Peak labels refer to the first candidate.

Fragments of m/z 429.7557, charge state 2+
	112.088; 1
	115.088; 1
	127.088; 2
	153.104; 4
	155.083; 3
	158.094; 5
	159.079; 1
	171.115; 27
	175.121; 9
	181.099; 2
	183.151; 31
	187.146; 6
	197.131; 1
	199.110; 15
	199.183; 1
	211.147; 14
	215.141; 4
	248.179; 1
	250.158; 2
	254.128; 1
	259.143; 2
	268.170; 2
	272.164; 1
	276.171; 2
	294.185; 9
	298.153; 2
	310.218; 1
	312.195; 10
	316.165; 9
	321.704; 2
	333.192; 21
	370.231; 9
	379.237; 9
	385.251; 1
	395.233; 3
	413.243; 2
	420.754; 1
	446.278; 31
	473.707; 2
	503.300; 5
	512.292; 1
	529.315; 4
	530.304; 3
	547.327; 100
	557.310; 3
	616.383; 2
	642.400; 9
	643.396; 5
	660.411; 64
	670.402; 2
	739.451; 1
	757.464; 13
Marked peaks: 175.121 = y1 | 276.171 = y2 | 333.192 = y3 | 446.278 = y4 | 547.327 = y5 | 660.411 = y6 | 757.464 = y7 | 379.237 = y7++ | 199.110 = b2 | 312.195 = b3 | 413.243 = b4 | 158.094 = y1-NH3 | 259.143 = y2-NH3 | 316.165 = y3-NH3 | 529.315 = y5-H2O | 530.304 = y5-NH3 | 642.400 = y6-H2O | 321.704 = y6-H2O++ | 739.451 = y7-H2O | 370.231 = y7-H2O++ | 181.099 = b2-H2O | 294.185 = b3-H2O | 395.233 = b4-H2O | 171.115 = a2 | 385.251 = a4 | 420.754 = prec-H2O++ | 159.079 = internal GT | 183.151 = internal PL-CO | 187.146 = internal LT-CO | 197.131 = internal LT-H2O | 211.147 = internal PL | 215.141 = internal LT | 272.164 = internal TIG | 112.088 = imm(R-NH3)
Shortlist:
  TPLTIGTR, 99%
Formula: C37H67N11O12
Matched intensity: 91%
Cleavages seen: 7 of 7
Precursor neutral mass: 857.497 Da
Order not shown by the fragments: none

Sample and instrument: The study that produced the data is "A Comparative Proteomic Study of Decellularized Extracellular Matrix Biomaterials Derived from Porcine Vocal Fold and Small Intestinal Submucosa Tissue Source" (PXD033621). The origin of the sample is Sus scrofa. The sample: material: small intestinal submucosa; treatment: decellularized (commercial). The proteins had been digested by trypsin. Measured on Orbitrap Fusion.